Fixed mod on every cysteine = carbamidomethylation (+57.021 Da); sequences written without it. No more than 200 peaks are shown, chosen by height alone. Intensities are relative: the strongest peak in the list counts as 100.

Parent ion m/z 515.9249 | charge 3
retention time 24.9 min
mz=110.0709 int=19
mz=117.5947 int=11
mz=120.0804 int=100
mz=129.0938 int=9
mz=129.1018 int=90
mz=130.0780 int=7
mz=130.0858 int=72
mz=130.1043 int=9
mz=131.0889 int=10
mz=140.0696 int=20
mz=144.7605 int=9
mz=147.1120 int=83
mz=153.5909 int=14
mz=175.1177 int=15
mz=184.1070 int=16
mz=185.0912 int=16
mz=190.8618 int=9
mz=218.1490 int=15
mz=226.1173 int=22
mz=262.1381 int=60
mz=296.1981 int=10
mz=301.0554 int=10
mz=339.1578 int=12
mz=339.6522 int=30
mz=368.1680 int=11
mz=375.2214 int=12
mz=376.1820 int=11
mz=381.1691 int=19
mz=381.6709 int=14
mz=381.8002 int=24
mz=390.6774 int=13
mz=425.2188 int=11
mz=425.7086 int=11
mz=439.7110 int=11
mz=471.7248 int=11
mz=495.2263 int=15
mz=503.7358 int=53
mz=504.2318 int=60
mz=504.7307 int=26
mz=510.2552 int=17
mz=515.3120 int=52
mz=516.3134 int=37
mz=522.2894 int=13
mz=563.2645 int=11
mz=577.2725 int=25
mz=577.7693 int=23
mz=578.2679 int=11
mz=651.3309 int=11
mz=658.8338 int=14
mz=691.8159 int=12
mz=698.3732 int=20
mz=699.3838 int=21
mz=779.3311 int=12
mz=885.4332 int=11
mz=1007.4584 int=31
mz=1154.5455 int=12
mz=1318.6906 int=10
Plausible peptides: {"QTGHRDTVEFLDK": 0.99}
Modifications: none; Theoretical neutral mass: 1544.7583 Da; From protein: DNA-directed RNA polymerase subunit beta' (rpoC, A0A0K2G9J9); Species: Nitrospira moscoviensis; Measured neutral mass: 1544.753 Da; Order taken from the database: Q1-T2, G3-V8
Labelled peaks: 110.0709 H immonium, 120.0804 F immonium, 129.1018 y(1)-H2O, 130.0858 y(1)-NH3, 130.1043 y(1)-H2O isotope, 131.0889 y(1)-NH3 isotope, 147.1120 y(1), 262.1381 y(2), 339.1578 b(6)-H2O++, 339.6522 b(6)-NH3++, 375.2214 y(3), 376.1820 internal VEF, 439.7110 b(8)-NH3++, 503.7358 b(9)-H2O++, 504.2318 b(9)-NH3++, 504.7307 b(9)-NH3++ isotope, 522.2894 y(4), 563.2645 b(5)-NH3, 577.2725 b(10)-H2O++, 577.7693 b(10)-H2O++ isotope, 578.2679 b(10)-H2O++ 2nd isotope, 651.3309 y(5), 658.8338 y(11)++, 691.8159 b(12)-NH3++, 779.3311 b(7)-NH3

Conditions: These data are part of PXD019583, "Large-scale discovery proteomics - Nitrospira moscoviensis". Sample organism: Nitrospira moscoviensis. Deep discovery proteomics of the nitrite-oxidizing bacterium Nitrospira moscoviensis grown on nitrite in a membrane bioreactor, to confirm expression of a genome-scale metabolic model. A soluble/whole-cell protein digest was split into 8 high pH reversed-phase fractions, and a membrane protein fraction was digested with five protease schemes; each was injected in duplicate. Experimental condition: run type: fraction series; strain: M-1; genome: NZ_CP011801.1; material: cells; medium: NOB mineral salts medium with nitrite; setting: membrane bioreactor, steady state; extract: soluble protein fraction, high pH reversed-phase fractionated; fraction: high pH fraction 8. Cleavage enzyme: trypsin. For these measurements the instrument was Q Exactive.